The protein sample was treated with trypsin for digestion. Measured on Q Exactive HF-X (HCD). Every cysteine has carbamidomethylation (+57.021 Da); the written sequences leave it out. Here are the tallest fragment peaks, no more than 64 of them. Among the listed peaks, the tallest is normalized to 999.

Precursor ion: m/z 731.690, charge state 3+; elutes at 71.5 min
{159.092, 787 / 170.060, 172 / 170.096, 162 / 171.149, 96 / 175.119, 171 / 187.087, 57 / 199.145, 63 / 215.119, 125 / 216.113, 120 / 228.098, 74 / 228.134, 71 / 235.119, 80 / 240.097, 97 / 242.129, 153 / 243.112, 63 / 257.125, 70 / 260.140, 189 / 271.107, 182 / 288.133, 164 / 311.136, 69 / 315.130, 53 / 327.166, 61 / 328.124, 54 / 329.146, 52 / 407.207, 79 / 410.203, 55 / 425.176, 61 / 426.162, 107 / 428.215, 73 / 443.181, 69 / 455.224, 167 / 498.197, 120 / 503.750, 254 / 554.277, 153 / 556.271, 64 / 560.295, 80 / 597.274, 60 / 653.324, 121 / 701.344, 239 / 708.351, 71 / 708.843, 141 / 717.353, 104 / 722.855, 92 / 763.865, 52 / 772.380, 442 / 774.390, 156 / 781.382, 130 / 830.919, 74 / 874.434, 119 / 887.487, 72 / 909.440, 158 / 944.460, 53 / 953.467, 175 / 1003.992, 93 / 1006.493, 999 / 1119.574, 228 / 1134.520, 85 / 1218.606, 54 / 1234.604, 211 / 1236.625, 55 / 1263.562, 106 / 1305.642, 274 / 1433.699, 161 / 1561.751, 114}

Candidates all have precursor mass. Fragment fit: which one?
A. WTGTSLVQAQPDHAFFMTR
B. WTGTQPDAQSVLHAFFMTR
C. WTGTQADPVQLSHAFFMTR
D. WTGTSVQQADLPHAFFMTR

WTGTSVQQADLPHAFFMTR (D). Matching b and y ions: 13 for A, 11 for B, 11 for C and 23 for D.

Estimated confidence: high
Assigned peaks: imm(W) 159.092, y1 175.119, VQ internal 228.134, PH internal 235.119, QQ internal 257.125, a2 260.140, b2 288.133, QAD internal 315.130, y3 407.207, QADL internal 428.215, y7^2 455.224, y8^2 503.750, y4 554.277, y9^2 560.295, y11^2 653.324, y5 701.344, y12-18^2 708.351, y12-17^2 708.843, y12^2 717.353, y6 772.380, y13^2 781.382, y14^2 830.919, y15^2 874.434, y7 909.440, y17-18^2 944.460, y17^2 953.467, y18^2 1003.992, y8 1006.493, y9 1119.574, y10 1234.604, y11 1305.642, y12 1433.699, y13 1561.751